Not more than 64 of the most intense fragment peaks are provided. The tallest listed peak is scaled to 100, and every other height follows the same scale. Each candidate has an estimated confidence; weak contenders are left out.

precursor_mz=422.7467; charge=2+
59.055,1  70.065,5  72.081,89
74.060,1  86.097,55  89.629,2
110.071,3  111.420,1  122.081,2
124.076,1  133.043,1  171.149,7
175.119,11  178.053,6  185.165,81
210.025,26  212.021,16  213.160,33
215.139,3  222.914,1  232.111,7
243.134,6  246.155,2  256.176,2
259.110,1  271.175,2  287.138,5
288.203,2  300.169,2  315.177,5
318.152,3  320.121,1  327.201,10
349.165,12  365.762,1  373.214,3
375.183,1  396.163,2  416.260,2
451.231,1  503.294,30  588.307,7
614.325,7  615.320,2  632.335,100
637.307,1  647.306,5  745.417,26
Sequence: VLESQLR
ID confidence: confident
Explained intensity: 75%
Bonds covered: 6 of 6
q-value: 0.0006
Observed mass: 843.479 Da
Order not fixed by the main ion series: none
Identified fragments: {"72.08": "immonium V", "86.10": "immonium L/I", "175.12": "y1+", "185.17": "a2+", "213.16": "b2+", "215.14": "int LE-CO", "243.13": "int LE", "271.18": "y2-NH3+", "288.20": "y2+", "373.21": "y6++", "416.26": "y3+", "503.29": "y4+", "614.33": "y5-H2O+", "632.34": "y5+", "745.42": "y6+"}

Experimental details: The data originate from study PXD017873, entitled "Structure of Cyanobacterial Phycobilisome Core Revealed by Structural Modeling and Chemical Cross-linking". Organism of origin: Synechocystis sp. PCC 6803 substr. GT-S. Conditions of this sample: treatment: BS3 chemical cross-linking. Digestion was done with trypsin. Mass spectrometer used: Q Exactive HF.